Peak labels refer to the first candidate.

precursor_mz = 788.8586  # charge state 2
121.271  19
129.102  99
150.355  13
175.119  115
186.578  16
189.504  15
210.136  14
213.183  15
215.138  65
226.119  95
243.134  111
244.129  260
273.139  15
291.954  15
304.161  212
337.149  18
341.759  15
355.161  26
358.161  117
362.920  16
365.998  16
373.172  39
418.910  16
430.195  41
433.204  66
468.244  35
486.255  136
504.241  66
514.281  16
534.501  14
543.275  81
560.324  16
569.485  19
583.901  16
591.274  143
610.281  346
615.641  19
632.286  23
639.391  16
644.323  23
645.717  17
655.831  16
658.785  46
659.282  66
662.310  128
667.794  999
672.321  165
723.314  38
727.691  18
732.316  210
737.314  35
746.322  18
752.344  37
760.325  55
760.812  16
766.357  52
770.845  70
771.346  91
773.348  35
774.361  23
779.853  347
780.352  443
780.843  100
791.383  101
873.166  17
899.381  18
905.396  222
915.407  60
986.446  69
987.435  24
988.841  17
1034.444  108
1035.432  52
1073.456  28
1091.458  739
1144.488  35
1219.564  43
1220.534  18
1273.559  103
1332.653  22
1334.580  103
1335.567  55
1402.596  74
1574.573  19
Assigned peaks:
y1	175.119
y2	304.161
y3	433.204
y4	504.241
y5	591.274
y6	662.310
y8	905.396
y9	1034.444
y10	1091.458
y11	1219.564
y11²⁺	610.281
y12	1334.580
y12²⁺	667.794
y13²⁺	732.316
b2	243.134
b3	358.161
b4	486.255
b5	543.275
b6	672.321
b8	915.407
b9	986.446
b12	1273.559
b13	1402.596
y7-NH3	773.348
y12-H2O²⁺	658.785
y12-NH3²⁺	659.282
y13-H2O²⁺	723.314
b4-H2O	468.244
a2	215.138
a6	644.323
parent-H2O²⁺	779.853
parent-NH3²⁺	780.352
internal DK	244.129
internal EDK-H2O	355.161
internal EDK	373.172
internal EDKG	430.195
Likeliest peptide: LEDKGEDQASAEER [confident, 99%]
PTMs: none
Calculated mass: 1575.7013 Da
Explained intensity: 80%
Backbone bonds with an ion: 12 of 13
Species: Schizosaccharomyces pombe
Order not shown by the fragments: D7-Q8

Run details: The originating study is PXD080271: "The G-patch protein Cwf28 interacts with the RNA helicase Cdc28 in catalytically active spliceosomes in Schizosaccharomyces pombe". Species sampled: Schizosaccharomyces pombe. The study asks which proteins associate with the essential fission yeast G-patch protein Cwf28, to place it within the spliceosome. Native Cwf28-containing complexes were isolated by tandem affinity purification from a TAP-tagged strain and identified by LC-MS/MS. Two biological replicates were each measured in technical duplicate, with no control pulldown. The sample: strain: h- cwf28-TAP::KanMX4; genotype: Cwf28 C-terminally TAP-tagged; material: tandem affinity purification eluate from cells; treatment: bait: Cwf28-TAP; medium: YE + 5S, 32 °C; extract: tandem affinity purification, tryptic digest. Digestion of the proteins employed trypsin. Fragment spectra were generated by HCD and measured on LTQ Orbitrap Elite.